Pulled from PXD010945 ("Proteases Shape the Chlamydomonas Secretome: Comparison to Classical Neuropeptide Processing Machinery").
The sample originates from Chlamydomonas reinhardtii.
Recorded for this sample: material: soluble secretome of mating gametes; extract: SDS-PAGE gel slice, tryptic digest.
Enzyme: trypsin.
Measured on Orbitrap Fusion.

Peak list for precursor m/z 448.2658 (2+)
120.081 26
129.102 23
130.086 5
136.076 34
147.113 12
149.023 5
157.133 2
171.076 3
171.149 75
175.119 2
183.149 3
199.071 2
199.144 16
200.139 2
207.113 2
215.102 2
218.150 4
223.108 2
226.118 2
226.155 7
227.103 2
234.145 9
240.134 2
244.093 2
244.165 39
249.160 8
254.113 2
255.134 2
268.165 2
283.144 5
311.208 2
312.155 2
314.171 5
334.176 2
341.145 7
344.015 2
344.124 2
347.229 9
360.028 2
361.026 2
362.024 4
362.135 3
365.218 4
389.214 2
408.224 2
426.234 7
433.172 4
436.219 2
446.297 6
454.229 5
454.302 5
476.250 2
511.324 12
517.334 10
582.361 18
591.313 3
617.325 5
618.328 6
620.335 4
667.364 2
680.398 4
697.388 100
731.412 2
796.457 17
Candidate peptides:
* VVDAGPLPK (99%)
PTMs: none | Monoisotopic mass: 894.5175 Da | Mass error: -0.5 ppm | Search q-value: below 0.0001 | Species: Chlamydomonas reinhardtii | Residues whose order the peaks leave open: P6-L7
Assigned peaks:
- y1-H2O, 129.102
- y1-NH3, 130.086
- y1, 147.113
- a2, 171.149
- b2, 199.144
- internal VD, 215.102
- internal AGP, 226.118
- y2-H2O, 226.155
- internal DAG, 244.093
- y2, 244.165
- internal GPL, 268.165
- b3, 314.171
- internal DAGP, 341.145
- internal GPLP, 365.218
- y4, 454.302
- y5, 511.324
- y6, 582.361
- y7, 697.388
- b8-H2O, 731.412
- y8, 796.457